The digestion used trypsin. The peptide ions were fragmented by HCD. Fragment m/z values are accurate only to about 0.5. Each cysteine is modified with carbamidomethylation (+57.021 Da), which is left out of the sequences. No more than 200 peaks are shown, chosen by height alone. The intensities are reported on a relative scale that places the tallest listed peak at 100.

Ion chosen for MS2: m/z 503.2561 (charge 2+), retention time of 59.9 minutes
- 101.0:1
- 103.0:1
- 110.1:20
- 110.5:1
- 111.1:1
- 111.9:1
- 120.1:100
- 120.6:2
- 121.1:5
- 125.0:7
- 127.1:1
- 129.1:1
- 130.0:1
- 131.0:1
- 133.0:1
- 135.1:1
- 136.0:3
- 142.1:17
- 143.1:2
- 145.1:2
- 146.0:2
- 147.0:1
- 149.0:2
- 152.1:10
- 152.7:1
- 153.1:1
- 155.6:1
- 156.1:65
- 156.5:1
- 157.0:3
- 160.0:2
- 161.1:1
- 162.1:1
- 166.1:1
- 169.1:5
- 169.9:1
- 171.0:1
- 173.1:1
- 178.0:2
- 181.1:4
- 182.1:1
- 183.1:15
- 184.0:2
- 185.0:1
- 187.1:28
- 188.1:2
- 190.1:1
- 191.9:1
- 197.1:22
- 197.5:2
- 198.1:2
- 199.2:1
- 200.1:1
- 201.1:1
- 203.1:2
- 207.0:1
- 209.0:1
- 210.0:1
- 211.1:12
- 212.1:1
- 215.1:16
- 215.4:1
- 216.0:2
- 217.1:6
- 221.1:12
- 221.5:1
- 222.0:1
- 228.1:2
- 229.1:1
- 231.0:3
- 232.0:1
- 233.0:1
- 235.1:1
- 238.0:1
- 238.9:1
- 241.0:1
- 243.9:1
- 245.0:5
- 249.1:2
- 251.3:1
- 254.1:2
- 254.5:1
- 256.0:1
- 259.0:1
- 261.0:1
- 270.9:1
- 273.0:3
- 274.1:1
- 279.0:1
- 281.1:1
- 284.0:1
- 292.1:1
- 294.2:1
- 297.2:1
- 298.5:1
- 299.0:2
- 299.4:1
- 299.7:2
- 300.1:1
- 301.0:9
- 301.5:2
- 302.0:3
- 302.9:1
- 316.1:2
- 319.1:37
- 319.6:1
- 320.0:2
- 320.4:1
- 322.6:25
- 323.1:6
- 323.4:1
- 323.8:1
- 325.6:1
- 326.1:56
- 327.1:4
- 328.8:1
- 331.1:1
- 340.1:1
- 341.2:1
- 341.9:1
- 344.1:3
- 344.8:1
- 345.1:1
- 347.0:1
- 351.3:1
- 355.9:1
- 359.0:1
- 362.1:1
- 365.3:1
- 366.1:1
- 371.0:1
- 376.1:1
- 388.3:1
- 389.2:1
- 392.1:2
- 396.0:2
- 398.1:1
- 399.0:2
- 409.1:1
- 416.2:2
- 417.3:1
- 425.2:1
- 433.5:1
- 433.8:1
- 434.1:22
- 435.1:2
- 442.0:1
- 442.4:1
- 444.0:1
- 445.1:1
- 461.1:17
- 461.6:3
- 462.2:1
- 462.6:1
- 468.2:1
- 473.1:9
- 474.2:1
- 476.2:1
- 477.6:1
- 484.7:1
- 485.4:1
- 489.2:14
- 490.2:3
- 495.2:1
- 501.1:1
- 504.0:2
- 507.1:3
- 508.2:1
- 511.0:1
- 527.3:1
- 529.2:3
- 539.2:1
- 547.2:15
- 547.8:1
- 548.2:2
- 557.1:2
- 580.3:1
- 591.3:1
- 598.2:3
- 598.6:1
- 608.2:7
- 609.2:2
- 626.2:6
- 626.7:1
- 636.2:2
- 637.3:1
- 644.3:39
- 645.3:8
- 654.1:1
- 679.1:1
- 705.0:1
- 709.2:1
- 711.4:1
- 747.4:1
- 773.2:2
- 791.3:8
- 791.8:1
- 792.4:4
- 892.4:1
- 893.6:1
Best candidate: LTFPLDYH, near certain
Modified residues: none | Monoisotopic mass: 1004.4967 Da | Matched intensity: 51% | Cleavages seen: 6 of 7 | Measured neutral mass: 1004.498 Da | Cleavage: one end was not made by the enzyme | Order taken from the database: L1-T2
Labelled peaks: imm(F) at 120.1; y_1 at 156.1; y_5 at 644.3; y_2 at 319.1; a_2 at 187.1; y_5++ at 322.6; b_2-H2O at 197.1; y_3 at 434.1; imm(H) at 110.1; b_2 at 215.1; y_4 at 547.2; y_6 at 791.3; y_5 isotope at 645.3; y_5-H2O at 626.2; imm(Y) at 136.0; b_3-H2O at 344.1; y_4-H2O at 529.2; y_3-H2O at 416.2; y_3 isotope at 435.1